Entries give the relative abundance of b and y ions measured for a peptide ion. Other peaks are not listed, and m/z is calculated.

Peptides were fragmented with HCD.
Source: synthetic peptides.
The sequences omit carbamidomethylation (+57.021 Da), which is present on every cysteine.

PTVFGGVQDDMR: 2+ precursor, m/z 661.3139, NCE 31
175.119 [563] y1
199.108 [865] b2
298.176 [492] b3
306.159 [682] y2
382.174 [6] y6++
421.186 [294] y3
445.245 [64] b4
512.729 [54] y9++
536.213 [28] y4
559.287 [134] b6
612.788 [11] y11++
658.356 [55] b7
664.272 [173] y5
763.340 [91] y6
820.362 [127] y7
877.383 [968] y8
1016.468 [6] b10
1024.452 [999] y9
1123.520 [349] y10
1224.568 [308] y11

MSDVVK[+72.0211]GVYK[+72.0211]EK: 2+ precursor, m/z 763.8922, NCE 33
147.113 [360] y1
219.080 [123] b2
276.155 [143] y2
334.107 [715] b3
433.175 [209] b4
476.271 [285] y3
532.244 [98] b5
639.335 [477] y4
738.403 [86] y5
795.425 [999] y6
995.541 [789] y7
1094.609 [503] y8
1193.678 [94] y9
1308.705 [95] y10
1380.672 [61] b11
1395.737 [83] y11

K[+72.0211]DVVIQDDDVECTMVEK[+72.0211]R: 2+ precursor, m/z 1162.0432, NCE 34
175.119 [130] y1
316.150 [525] b2
375.235 [209] y2
415.219 [999] b3
504.278 [140] y3
514.287 [253] b4
603.346 [64] y4
627.371 [37] b5
734.387 [49] y5
835.434 [76] y6